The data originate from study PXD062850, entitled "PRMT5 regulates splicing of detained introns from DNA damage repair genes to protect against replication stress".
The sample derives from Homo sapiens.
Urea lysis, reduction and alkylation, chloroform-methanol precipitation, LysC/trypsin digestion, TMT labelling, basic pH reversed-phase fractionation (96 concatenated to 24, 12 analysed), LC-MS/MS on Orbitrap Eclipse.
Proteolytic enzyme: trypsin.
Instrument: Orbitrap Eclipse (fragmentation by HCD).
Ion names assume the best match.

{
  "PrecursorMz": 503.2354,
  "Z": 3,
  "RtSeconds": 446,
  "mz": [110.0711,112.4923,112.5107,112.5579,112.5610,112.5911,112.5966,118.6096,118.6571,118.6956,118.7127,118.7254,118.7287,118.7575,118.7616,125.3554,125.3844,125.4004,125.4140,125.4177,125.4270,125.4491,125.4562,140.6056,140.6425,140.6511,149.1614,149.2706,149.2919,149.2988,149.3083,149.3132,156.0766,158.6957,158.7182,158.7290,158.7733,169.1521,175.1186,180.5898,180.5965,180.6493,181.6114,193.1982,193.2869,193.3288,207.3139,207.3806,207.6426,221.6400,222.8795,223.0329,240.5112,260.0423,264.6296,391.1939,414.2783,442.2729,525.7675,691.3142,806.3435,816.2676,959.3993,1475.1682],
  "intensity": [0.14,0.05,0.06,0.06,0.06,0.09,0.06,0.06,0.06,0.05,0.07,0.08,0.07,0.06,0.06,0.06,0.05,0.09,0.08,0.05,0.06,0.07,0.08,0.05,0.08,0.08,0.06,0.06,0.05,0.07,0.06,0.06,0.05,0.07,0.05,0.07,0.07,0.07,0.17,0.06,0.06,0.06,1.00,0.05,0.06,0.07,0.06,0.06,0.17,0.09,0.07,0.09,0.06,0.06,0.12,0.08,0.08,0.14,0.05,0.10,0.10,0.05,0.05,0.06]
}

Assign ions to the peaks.
175.1186 y1 +R, 391.1939 y3 +TD, 264.6296 y4 2+ +H, 691.3142 y5 +Y, 806.3435 y6 +D, 442.2729 b1 +[TMTpro]-H, 221.6400 b1 2+, 414.2783 a1, 110.0711 H immonium

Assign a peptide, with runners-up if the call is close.
[TMTpro]-HMEDYHTDR
Estimated confidence: 99%

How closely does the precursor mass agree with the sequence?
The calculated value is m/z 503.2355, and the resulting error is -0.2 ppm.

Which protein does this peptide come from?
Rho guanine nucleotide exchange factor 7 (ARHGEF7, Q14155), residues 423 to 431.

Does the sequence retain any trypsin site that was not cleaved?
No missed cleavages.